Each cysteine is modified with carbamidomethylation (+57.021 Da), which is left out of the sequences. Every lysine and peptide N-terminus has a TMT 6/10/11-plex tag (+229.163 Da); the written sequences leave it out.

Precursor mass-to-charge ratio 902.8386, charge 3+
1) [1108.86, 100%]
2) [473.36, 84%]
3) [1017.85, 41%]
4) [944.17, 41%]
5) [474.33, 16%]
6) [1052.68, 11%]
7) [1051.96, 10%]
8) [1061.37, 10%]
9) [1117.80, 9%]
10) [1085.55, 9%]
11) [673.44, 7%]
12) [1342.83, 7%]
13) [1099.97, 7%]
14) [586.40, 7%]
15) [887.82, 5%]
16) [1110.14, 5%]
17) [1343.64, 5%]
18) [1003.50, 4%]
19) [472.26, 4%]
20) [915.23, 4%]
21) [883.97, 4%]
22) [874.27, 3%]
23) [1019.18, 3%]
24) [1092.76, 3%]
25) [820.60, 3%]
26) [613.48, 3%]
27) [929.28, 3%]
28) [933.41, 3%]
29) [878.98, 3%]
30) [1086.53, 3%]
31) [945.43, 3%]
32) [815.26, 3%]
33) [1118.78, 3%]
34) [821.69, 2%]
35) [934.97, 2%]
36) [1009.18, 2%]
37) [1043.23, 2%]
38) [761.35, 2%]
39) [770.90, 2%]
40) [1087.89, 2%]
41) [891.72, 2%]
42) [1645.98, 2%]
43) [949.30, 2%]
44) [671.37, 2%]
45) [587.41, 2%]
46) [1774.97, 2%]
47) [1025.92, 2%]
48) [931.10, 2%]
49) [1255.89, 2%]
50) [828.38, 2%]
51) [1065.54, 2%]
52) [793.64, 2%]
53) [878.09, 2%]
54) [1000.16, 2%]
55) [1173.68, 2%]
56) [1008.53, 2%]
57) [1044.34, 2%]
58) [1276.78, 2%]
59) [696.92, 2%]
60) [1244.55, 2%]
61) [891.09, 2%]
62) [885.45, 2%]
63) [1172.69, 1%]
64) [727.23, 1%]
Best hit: EGALDLSGLSAVDTSQLFSIPK
Certainty: 99%
Modified residues: only the fixed ones
Molecular formula: C115[13C]8H202N26[15N]2O39
Monoisotopic mass: 2705.4893 Da
Bond coverage: 8 of 21
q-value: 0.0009
Protein: Phosphoenolpyruvate carboxykinase [GTP], mitochondrial (Pck2, Q8BH04)
Protein positions: 579-600
Organism: Mus musculus
Measured neutral mass: 2705.494 Da
What each peak is: 473.36 y(2), 586.40 y(3), 673.44 y(4), 820.60 y(5), 933.41 y(6), 1085.55 b(9), 1342.83 b(12), 1645.98 b(15), 944.17 b(17) 2+, 1017.85 b(18) 2+, 1117.80 b(20) 2+, 1774.97 y(15)-NH3, 613.48 b(11)-H2O 2+, 770.90 b(14)-H2O 2+, 934.97 b(17)-H2O 2+, 1051.96 b(19)-H2O 2+, 1108.86 b(20)-H2O 2+, 1061.37 b(19) 2+ or y(7), 474.33 y(2) M+1, 587.41 y(3) M+1, 1086.53 b(9) M+1, 1343.64 b(12) M+1

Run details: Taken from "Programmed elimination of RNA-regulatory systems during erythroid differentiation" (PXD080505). Species in the dataset: Homo sapiens and Mus musculus. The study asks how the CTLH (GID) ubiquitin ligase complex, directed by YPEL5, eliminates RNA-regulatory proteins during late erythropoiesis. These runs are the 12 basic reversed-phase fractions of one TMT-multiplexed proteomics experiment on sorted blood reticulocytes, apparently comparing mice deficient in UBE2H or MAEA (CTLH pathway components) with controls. The proteins underwent trypsin digestion. Fragmentation mode: CID. Fragments were measured at unit resolution, so match them within 0.5 m/z.